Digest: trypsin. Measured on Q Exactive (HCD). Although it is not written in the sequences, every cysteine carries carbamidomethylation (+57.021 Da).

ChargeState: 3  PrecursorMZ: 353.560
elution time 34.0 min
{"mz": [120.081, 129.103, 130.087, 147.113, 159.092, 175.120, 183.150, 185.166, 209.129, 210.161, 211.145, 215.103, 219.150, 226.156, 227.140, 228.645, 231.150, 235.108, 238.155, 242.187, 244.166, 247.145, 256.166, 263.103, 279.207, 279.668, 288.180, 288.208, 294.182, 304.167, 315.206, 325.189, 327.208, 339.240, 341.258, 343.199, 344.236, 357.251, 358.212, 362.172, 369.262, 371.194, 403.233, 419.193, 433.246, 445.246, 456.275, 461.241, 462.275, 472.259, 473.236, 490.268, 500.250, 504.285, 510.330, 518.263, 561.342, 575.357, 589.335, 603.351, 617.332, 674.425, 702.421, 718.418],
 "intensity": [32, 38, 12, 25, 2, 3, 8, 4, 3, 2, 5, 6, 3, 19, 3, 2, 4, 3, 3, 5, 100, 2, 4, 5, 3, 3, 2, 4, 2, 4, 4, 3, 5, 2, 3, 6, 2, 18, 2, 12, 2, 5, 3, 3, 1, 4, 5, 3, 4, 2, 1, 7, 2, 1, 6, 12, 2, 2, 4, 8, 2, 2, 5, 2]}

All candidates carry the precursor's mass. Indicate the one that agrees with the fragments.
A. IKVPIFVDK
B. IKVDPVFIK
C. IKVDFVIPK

(C)
Tally of matched b and y ions: 4 for A, 6 for B and 9 for C.

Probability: 0.99
Peak labels:
- y2, 244.166
- y1-H2O, 129.103
- immonium F, 120.081
- y1, 147.113
- y2-H2O, 226.156
- y3, 357.251
- y1-NH3, 130.087
- int(VDF), 362.172
- int(IP-CO), 183.150
- b5, 603.351
- int(KVDF), 490.268
- b6-NH3++, 343.199
- int(VD), 215.103
- int(IP), 211.145
- b2, 242.187
- int(DF), 263.103
- b6, 702.421
- int(DF-CO), 235.108
- b3, 341.258
- int(FV-CO), 219.150
- int(VDFV), 461.241
- y2-NH3, 227.140
- b4++, 228.645
- a5, 575.357
- a6, 674.425
- int(FV), 247.145
- y3-H2O, 339.240
- y6, 718.418